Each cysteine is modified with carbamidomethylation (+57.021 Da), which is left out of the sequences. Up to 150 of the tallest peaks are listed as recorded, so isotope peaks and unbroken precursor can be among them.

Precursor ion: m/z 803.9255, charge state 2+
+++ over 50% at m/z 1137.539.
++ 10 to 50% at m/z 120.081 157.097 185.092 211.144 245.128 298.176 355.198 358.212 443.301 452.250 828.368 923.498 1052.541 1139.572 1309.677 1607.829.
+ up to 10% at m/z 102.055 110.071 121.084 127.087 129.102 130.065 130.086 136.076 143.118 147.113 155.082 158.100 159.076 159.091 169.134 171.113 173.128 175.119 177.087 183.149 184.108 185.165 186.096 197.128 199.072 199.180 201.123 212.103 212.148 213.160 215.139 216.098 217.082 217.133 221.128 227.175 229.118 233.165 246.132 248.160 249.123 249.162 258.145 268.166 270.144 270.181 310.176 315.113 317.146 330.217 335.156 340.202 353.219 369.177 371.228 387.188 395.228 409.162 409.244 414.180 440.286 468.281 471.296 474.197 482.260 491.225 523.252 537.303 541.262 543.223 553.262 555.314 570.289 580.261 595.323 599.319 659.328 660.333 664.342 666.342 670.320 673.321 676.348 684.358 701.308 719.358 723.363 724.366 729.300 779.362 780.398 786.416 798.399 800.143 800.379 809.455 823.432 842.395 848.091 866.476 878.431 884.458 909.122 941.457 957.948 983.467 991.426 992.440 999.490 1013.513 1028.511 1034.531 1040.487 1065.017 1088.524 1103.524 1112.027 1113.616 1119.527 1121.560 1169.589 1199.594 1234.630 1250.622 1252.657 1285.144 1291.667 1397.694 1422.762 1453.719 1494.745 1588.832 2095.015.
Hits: {"[+26.0157]-SALGLSEGGPLFGFTK": "85%"}
Mods: an acetaldehyde adduct on the N-terminus
Monoisotopic mass: 1605.8403 Da
Error: -2.4 ppm
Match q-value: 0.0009
Observed mass: 1605.836 Da
Stretches of unproven order: S1-A2, P10-L11
Assignments: y1+ 147.11, y2+ 248.16, y3+ 395.23, y4+ 452.25, y5+ 599.32, y7+ 809.46, y8+ 866.48, y9+ 923.50, y10+ 1052.54, y11+ 1139.57, y11++ 570.29, y12+ 1252.66, y13+ 1309.68, y14+ 1422.76, b2+ 185.09, b3+ 298.18, b4+ 355.20, b5+ 468.28, b6+ 555.31, b7+ 684.36, b9+ 798.40, y1-H2O+ 129.10, y1-NH3+ 130.09, y10-H2O+ 1034.53, y11-H2O+ 1121.56, y13-H2O+ 1291.67, b6-H2O+ 537.30, b7-H2O+ 666.34, b8-H2O+ 723.36, a2+ 157.10, a3+ 270.18, a5+ 440.29, internal GP-CO 127.09, internal LG-CO 143.12, internal GP 155.08, internal LG 171.11, internal LS-CO 173.13, internal PL-CO 183.15, internal SE-H2O 199.07, internal LS 201.12, internal PL 211.14, internal GGP 212.10, internal SE 217.08, internal FT-CO 221.13, internal FT 249.12, internal GLS 258.15, internal GPL 268.17, internal PLF 358.21, internal LGLS 371.23, internal GLSE 387.19, Imm-E 102.06, Imm-F 120.08, Imm-F 13C 121.08, a2+ 13C 158.10, b2+ 13C 186.10, internal PL 13C 212.15, y2+ 13C 249.16

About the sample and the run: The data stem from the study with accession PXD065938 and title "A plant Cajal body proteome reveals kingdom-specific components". The biological material was derived from Nicotiana benthamiana. Sample conditions: material: leaf nuclear fractions and isolated Cajal bodies; extract: fluorescence-activated sorted nuclei and particles, crosslink reversed; method: label-free, Orbitrap Exploris 480, top20 HCD; pooled peak list. Peptides were generated by digestion with trypsin. Where isotope peaks gave a fragment's charge, it was converted to its singly charged m/z.